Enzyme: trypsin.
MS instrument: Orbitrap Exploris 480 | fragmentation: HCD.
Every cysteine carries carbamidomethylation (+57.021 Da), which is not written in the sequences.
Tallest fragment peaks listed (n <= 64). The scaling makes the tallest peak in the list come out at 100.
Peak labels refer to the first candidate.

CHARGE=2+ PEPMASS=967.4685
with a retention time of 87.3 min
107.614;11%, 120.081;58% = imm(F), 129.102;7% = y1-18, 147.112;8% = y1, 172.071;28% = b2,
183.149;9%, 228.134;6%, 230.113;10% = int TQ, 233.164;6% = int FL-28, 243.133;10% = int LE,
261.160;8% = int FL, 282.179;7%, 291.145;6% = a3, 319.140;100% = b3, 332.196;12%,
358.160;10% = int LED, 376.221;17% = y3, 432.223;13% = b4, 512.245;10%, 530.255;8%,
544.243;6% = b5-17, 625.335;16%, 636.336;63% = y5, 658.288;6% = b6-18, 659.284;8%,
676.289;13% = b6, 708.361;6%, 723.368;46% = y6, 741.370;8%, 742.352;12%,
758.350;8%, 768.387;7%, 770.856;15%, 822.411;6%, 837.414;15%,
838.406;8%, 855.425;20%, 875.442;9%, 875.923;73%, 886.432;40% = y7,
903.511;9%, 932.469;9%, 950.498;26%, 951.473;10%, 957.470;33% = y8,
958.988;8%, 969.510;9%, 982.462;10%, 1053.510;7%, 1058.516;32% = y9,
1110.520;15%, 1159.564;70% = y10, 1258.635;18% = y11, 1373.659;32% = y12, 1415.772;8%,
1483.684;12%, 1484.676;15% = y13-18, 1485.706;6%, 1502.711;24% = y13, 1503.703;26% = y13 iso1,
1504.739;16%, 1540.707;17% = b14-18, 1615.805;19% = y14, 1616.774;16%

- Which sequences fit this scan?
  NGFLEDVTTAYSPYTQK
Est. probability: 90%

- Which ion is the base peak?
  The peak at m/z 319.140 is the ion b3, which here means the first 3 residues (NGF), charge 1+.

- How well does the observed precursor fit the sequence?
  Theoretical m/z 967.4625; mass error +6.2 ppm.